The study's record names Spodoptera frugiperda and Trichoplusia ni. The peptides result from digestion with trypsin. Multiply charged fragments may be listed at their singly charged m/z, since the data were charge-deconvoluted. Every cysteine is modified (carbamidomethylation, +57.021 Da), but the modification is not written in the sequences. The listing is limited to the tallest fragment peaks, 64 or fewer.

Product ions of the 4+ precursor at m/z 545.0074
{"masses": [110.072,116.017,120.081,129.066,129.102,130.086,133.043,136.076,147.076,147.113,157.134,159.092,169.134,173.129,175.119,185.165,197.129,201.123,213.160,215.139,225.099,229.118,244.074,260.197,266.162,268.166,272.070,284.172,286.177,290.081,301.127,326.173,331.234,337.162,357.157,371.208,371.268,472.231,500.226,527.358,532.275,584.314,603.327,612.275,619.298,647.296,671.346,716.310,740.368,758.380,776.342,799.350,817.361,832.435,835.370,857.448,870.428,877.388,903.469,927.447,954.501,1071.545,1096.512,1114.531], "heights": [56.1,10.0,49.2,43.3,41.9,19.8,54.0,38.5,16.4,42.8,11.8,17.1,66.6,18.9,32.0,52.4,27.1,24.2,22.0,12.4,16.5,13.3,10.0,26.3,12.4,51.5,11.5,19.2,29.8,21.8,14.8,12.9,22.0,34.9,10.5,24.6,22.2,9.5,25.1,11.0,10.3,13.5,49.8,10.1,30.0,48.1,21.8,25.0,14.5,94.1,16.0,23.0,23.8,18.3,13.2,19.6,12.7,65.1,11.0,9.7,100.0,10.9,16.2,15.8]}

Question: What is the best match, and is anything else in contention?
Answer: AQHYFSTVECPVSSNVSHK
Reliability: very strong

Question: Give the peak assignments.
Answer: 147.113 = y1 +K; 284.172 = y2 +H; 371.208 = y3 +S; 584.314 = y5 +NV; 671.346 = y6 +S; 758.380 = y7 +S; 857.448 = y8 +V; 954.501 = y9 +P; 1114.531 = y10 +C; 337.162 = b3 +AQH; 500.226 = b4 +Y; 647.296 = b5 +F; 835.370 = b7 +ST; 129.102 = y1-H2O; 130.086 = y1-NH3; 266.162 = y2-H2O; 740.368 = y7-H2O; 1096.512 = y10-H2O; 716.310 = b6-H2O; 817.361 = b7-H2O; 472.231 = a4; 619.298 = a5; 169.134 = PV-CO internal; 173.129 = TV-CO internal; 197.129 = PV internal; 201.123 = TV internal; 225.099 = SH internal; 229.118 = VE internal; 272.070 = EC-H2O internal; 290.081 = EC internal; 301.127 = HY internal; 357.157 = CPV internal; 110.072 = Imm-H; 120.081 = Imm-F; 133.043 = Imm-C(cam); 136.076 = Imm-Y

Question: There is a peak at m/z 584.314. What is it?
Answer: The peak at m/z 584.314 comes from y5, that is, the last 5 residues (NVSHK), charge 1+.